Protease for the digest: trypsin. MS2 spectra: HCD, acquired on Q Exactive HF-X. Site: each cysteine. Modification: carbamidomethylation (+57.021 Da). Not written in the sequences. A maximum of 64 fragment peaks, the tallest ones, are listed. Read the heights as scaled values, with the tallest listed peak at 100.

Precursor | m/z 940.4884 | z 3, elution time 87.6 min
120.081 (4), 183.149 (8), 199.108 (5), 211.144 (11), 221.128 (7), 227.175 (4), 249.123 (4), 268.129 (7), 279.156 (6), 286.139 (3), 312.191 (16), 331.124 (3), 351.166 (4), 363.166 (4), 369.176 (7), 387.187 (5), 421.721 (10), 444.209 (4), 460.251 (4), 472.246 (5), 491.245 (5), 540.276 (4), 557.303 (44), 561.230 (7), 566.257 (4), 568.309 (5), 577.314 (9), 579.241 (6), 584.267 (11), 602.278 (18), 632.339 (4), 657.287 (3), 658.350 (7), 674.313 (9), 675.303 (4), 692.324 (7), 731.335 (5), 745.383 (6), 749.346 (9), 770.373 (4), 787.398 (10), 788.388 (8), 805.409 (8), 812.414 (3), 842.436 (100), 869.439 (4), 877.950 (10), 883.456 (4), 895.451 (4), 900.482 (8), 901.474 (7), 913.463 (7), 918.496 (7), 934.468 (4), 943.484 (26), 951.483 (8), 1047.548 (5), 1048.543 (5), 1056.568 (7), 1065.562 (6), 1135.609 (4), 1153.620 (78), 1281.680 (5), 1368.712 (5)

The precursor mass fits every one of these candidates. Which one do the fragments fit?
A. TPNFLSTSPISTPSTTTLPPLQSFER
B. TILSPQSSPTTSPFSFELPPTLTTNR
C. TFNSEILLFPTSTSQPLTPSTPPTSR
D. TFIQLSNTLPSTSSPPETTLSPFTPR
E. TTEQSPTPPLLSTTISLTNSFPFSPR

TFNSEILLFPTSTSQPLTPSTPPTSR, choice C. Ion matches (b and y): 1 for A, 0 for B, 23 for C, 2 for D and 1 for E.

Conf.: 99%
Annotated peaks:
imm(F) 120.081
internal PL-CO 183.149
internal PT 199.108
internal PL 211.144
a2+ 221.128
internal IL 227.175
b2+ 249.123
internal PTS-H2O 268.129
y5++ 279.156
internal PTS 286.139
internal PLT 312.191
internal NSE 331.124
b3+ 363.166
internal PTST 387.187
y8++ 421.721
internal NSEI 444.209
y4+ 460.251
y9++ 472.246
y5-NH3+ 540.276
y5+ 557.303
b5-H2O+ 561.230
y11-H2O++ 568.309
y11++ 577.314
b5+ 579.241
internal PTSTSQ 602.278
y12-H2O++ 632.339
y6+ 658.350
b6-H2O+ 674.313
b6-NH3+ 675.303
b6+ 692.324
y7+ 745.383
b7-H2O+ 787.398
b7-NH3+ 788.388
b7+ 805.409
y8+ 842.436
y17-NH3++ 869.439
y17++ 877.950
b8-H2O+ 900.482
b8-NH3+ 901.474
b8+ 918.496
y9+ 943.484
y18++ 951.483
b9-H2O+ 1047.548
b9-NH3+ 1048.543
y10+ 1056.568
b9+ 1065.562
y11-H2O+ 1135.609
y11+ 1153.620
y12+ 1281.680
y13+ 1368.712